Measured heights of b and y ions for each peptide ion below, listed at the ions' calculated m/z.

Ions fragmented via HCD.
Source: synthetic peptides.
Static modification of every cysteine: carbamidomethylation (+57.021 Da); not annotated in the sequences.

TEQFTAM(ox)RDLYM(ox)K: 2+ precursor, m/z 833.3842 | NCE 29
147.113 340 y1
231.098 480 b2
294.148 999 y2
359.156 789 b3
457.212 350 y3
506.225 310 b4
548.740 170 b9++
570.296 380 y4
580.776 90 y9++
605.282 220 b10++
654.310 280 y10++
685.323 110 y5
718.339 799 y11++
782.860 110 y12++
841.424 160 y6
981.446 70 b8
988.459 190 y7
1059.496 300 y8
1160.544 440 y9
1209.557 509 b10
1307.612 380 y10
1372.620 729 b11
1435.671 140 y11
1519.656 160 b12

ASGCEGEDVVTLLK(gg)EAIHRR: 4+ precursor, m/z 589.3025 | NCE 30
159.076 50 b2
175.119 30 y1
326.704 20 y5++
376.129 20 b4
379.560 10 y8+++
391.225 10 y6++
417.254 10 y9+++
450.937 40 y10+++
483.960 40 y11+++
505.171 40 b5
512.294 80 y7++
568.836 220 y8++
617.346 20 y15+++
625.378 240 y9++
675.902 999 y10++
691.235 20 b7
713.704 30 y17+++
725.436 569 y11++
774.970 90 y12++
806.262 170 b8
832.484 140 y13++
897.005 30 y14++
905.331 100 b9
925.516 150 y15++
990.037 120 y16++

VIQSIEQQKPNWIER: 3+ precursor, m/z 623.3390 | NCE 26
175.119 20 y1
213.160 220 b2
304.162 20 y2
341.218 90 b3
407.714 20 y6++
417.246 20 y3
428.250 30 b4
471.761 40 y7++
535.791 20 y8++
599.820 60 y9++
603.325 20 y4
664.341 260 y10++
720.883 160 y11++
764.399 719 y12++
814.421 230 y6
828.429 999 y13++
884.971 90 y14++
942.516 30 y7
1070.574 30 y8
1198.633 10 y9

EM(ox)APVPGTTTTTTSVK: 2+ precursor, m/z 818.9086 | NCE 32
147.113 20 y1
277.085 270 b2
333.213 20 y3
348.122 210 b3
434.261 30 y4
445.175 20 b4
535.309 40 y5
544.244 50 b5
547.290 300 y11++
596.825 10 y12++
636.356 50 y6
680.870 20 y14++
737.404 40 y7
838.452 50 y8
939.499 40 y9
996.521 60 y10
1093.573 999 y11
1192.642 30 y12
1289.695 210 y13
1360.732 60 y14

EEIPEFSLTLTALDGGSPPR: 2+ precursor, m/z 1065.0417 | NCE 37
175.119 80 y1
259.092 440 b2
272.172 30 y2
369.224 310 y3
372.177 40 b3
456.257 60 y4
513.278 40 y5
570.299 999 y6
685.326 160 y7
798.410 160 y8
869.448 250 y9
970.495 430 y10
1083.579 290 y11
1184.627 410 y12
1297.711 140 y13
1384.743 240 y14
1531.812 120 y15
1660.854 40 y16
1757.907 120 y17

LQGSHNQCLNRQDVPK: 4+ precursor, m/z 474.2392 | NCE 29
147.113 79 y1
242.150 143 b2
244.166 523 y2
343.234 159 y3
428.735 32 y7++
485.277 32 y8++
503.584 190 y12+++
517.908 32 b13+++
532.595 63 y13+++
551.602 999 y14+++
583.281 95 b15+++
594.288 127 y15+++
629.322 63 y10++
686.344 190 y11++
754.873 48 y12++
776.358 63 b13++
826.900 16 y14++

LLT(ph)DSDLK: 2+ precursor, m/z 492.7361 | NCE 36
147.113 559 y1
227.175 190 b2
260.197 999 y2
375.224 100 y3
462.256 410 y4
577.283 300 y5
871.381 70 y7